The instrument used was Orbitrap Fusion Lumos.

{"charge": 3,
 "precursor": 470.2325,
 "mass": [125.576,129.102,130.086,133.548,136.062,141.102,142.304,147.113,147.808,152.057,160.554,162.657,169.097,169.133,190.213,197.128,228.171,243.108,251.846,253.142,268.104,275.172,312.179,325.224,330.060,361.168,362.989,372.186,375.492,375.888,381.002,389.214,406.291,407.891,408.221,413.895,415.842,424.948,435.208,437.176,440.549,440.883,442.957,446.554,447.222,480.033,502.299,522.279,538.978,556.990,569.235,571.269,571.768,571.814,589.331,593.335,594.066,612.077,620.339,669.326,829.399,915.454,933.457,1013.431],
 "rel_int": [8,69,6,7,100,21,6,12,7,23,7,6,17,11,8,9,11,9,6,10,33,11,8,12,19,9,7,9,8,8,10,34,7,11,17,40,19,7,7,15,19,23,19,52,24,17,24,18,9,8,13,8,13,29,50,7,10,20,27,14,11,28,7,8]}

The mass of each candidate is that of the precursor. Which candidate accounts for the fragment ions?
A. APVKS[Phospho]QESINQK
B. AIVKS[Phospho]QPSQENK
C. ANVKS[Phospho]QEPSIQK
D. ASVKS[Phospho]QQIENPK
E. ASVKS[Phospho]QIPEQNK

Choice A (APVKS[Phospho]QESINQK).

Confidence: near certain, 98%
Ion assignments:
  129.102 y1-H2O
  130.086 y1-NH3
  141.102 a2
  147.113 y1
  169.097 b2
  275.172 y2
  325.224 internal PVK
  372.186 y3-NH3
  389.214 y3
  446.554 y11³⁺
  502.299 y4
  522.279 y9-H3PO4²⁺
  571.269 y9²⁺
  571.814 y10-H3PO4²⁺
  589.331 y5
  593.335 b6-H3PO4
  620.339 y11-H3PO4²⁺
  669.326 y11²⁺
  829.399 y7-NH3
  915.454 y8-H3PO4
  1013.431 y8